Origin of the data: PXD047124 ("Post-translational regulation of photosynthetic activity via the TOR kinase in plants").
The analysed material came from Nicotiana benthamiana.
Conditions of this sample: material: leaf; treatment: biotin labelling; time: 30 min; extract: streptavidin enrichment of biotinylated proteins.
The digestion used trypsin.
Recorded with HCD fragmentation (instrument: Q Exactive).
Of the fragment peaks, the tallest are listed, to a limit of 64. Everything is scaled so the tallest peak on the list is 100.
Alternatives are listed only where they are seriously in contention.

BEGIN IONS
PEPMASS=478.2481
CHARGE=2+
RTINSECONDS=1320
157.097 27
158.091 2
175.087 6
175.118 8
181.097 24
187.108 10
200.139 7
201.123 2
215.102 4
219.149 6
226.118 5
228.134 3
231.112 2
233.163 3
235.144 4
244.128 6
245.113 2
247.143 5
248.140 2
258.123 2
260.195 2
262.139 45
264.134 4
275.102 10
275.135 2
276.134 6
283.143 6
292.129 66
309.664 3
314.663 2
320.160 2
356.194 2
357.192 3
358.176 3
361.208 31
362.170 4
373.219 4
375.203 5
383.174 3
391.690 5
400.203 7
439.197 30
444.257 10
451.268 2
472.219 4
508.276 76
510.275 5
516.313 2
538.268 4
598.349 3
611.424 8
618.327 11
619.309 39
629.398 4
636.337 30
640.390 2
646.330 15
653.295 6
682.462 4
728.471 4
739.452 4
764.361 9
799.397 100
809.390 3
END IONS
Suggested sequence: GVYQFVDK 99%
Modifications: none
Chemical formula: C45H66N10O13
Monoisotopic mass: 954.4811 Da
Precursor mass error: +0.6 ppm
Share of listed intensity explained: 73%
Backbone bonds with an ion: 5 of 7
Neutral mass: 954.482 Da
Peak labels: b2 = 157.097; internal-VD-28 = 187.108; internal-VD = 215.102; internal-FV-28 = 219.149; y2-18 = 244.128; y2-17 = 245.113; internal-FV = 247.143; internal-QF-28 = 248.140; y2 = 262.139; internal-YQ-28 = 264.134; internal-QF = 276.134; internal-YQ = 292.129; y5-18^2 = 309.664; b3 = 320.160; y3 = 361.208; internal-FVD = 362.170; internal-QFV = 375.203; y6-17^2 = 391.690; y6^2 = 400.203; internal-YQF = 439.197; y4 = 508.276; internal-VYQF = 538.268; y5-18 = 618.327; y5-17 = 619.309; y5 = 636.337; y6 = 799.397